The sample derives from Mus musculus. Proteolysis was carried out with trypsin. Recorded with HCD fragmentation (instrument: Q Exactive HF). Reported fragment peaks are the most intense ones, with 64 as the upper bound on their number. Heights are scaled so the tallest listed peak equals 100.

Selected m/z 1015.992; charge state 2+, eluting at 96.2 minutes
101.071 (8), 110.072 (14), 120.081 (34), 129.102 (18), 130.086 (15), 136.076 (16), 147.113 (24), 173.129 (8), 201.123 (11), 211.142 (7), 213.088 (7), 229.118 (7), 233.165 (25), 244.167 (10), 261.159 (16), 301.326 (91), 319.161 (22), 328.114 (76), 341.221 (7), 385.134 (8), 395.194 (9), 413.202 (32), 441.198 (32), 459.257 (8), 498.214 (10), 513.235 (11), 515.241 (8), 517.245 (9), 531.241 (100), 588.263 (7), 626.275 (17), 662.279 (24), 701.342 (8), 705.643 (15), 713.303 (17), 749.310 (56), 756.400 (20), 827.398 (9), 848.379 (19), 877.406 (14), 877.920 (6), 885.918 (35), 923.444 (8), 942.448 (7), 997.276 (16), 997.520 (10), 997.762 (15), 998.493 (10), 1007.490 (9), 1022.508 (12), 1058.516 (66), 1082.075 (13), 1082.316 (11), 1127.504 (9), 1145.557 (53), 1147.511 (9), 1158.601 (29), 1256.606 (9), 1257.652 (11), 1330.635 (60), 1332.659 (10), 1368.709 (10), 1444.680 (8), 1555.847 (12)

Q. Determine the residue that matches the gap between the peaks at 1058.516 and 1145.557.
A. A residue mass of 87.032, that of serine (S), matches the observed gap of 87.041.

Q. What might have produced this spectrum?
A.
  FLPDDIGQSPIVSMPDGDK: 0.99

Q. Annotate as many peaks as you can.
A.
531.241 y5
328.114 PDD internal
1058.516 y10
1330.635 y13
749.310 y7
1145.557 y11
885.918 y17 2+
120.081 immonium F
441.198 LPDD internal
233.165 a2
147.113 y1
662.279 y6
319.161 y3
848.379 y8
129.102 y1-H2O
626.275 PDDIGQ internal
261.159 b2
130.086 y1-NH3
877.406 y17-NH3 2+
513.235 y5-H2O
201.123 DI-CO internal
1007.490 prec-NH3 2+
101.071 immonium Q
385.134 PDGD internal
701.342 b6
211.142 LP internal
942.448 y18 2+
588.263 b5
213.088 PD internal
229.118 DI internal

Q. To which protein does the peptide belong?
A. Thyroid hormone receptor alpha (Thra, P63058), residues 191 to 209.

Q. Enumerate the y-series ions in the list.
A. y1, y3, y5, y6, y7, y8, y10, y11, y13, y17 and y18.

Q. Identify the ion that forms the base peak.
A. Peak m/z 531.241 -> y5: the last 5 residues (PDGDK), charge 1+.